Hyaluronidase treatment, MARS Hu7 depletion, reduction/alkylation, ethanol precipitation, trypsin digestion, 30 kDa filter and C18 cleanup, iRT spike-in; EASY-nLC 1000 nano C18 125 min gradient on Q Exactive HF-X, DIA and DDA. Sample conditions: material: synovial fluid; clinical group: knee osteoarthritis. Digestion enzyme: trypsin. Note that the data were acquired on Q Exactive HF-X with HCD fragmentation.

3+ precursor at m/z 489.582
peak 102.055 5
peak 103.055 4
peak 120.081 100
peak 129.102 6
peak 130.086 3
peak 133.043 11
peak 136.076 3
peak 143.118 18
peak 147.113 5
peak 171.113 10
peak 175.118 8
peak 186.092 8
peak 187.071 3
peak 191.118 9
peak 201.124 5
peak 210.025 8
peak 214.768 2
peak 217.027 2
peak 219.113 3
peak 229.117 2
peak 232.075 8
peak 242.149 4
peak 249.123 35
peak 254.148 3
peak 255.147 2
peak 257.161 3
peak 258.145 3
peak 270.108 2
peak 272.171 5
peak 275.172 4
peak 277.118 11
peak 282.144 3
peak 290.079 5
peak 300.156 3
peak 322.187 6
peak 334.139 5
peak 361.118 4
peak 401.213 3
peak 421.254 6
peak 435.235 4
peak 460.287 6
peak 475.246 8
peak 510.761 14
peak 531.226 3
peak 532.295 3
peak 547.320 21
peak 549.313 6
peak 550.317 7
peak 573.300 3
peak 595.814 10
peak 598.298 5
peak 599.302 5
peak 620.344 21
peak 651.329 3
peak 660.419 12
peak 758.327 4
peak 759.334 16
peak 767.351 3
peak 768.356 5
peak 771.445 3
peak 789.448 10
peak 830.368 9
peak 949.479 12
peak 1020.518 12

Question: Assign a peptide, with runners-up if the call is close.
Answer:
  FEGIAC(+57.02)EISK(+57.02)QK [90%]

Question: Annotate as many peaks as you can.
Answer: 102.055 (imm(E)), 120.081 (imm(F)), 129.102 (y1-H2O+), 130.086 (y1-NH3+), 133.043 (imm(C(cam))), 143.118 (internal GI-CO), 147.113 (y1+), 171.113 (internal GI), 187.071 (internal EG), 201.124 (internal IS), 232.075 (internal AC(+57.02)), 242.149 (internal GIA), 249.123 (a2+), 257.161 (y2-H2O+), 258.145 (y2-NH3+), 275.172 (y2+), 277.118 (b2+), 282.144 (internal EGI-H2O), 290.079 (internal C(+57.02)E), 300.156 (internal EGI), 334.139 (b3+), 361.118 (internal AC(+57.02)E), 401.213 (internal SK(+57.02)Q), 460.287 (y3+), 475.246 (y7++), 510.761 (y8++), 547.320 (y4+), 595.814 (y10++), 651.329 (y11-H2O++), 789.448 (y6+), 949.479 (y7+), 1020.518 (y8+)